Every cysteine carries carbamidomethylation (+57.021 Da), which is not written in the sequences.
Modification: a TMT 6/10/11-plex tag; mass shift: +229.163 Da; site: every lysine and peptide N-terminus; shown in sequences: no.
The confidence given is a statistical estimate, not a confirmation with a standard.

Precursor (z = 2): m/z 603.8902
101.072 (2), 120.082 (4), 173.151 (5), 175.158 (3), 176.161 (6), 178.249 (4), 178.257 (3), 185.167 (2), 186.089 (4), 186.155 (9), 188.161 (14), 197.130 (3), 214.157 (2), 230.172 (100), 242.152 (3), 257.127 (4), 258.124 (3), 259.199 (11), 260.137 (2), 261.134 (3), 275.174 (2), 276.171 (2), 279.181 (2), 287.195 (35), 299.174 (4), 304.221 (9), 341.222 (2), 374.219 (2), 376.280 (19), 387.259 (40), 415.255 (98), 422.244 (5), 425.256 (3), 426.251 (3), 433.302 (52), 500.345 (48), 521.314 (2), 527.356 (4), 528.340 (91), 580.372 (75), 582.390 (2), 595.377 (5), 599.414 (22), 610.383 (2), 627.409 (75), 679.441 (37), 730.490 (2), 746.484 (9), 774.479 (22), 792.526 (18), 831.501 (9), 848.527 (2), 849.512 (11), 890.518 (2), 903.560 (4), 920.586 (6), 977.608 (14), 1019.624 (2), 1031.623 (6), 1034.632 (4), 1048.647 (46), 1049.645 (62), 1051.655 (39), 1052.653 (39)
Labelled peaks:
* 376.280 = y(1) +K
* 433.302 = y(2) +G
* 580.372 = y(3) +F
* 679.441 = y(4) +V
* 792.526 = y(5) +L
* 920.586 = y(6) +Q
* 287.195 = b(1) +G
* 415.255 = b(2) +Q
* 528.340 = b(3) +L
* 627.409 = b(4) +V
* 774.479 = b(5) +F
* 831.501 = b(6) +G
* 903.560 = y(6)-NH3
* 610.383 = b(4)-NH3
* 259.199 = a(1)
* 387.259 = a(2)
* 500.345 = a(3)
* 599.414 = a(4)
* 746.484 = a(5)
* 595.377 = p-NH3^2
* 214.157 = int(QL-CO)
* 242.152 = int(QL)
* 341.222 = int(QLV)
* 101.072 = imm. Q
* 120.082 = imm. F
* 230.172 = tag ion
What it could be:
* GQLVFGK	confident, 99%
Modifications: only the fixed ones
Bond coverage: 6 of 6
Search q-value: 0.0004
Protein: Purine nucleoside phosphorylase (Dhaf_3448, B8FPN4)
Location: 67-73
Taxon: Desulfitobacterium hafniense
Residues the ladder does not order: none

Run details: Organism: Desulfitobacterium hafniense DCB-2. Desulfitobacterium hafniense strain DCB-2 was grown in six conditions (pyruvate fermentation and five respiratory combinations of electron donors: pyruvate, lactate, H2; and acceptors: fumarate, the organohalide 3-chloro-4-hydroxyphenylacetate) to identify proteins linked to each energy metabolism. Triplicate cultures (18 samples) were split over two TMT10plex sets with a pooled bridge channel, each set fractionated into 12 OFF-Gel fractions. The sample: strain: DCB-2; material: cells; extract: OFF-Gel peptide fraction; fraction: 12. Enzyme used for proteolysis: trypsin. Fragmentation was carried out by HCD, with Orbitrap Fusion Lumos as the instrument.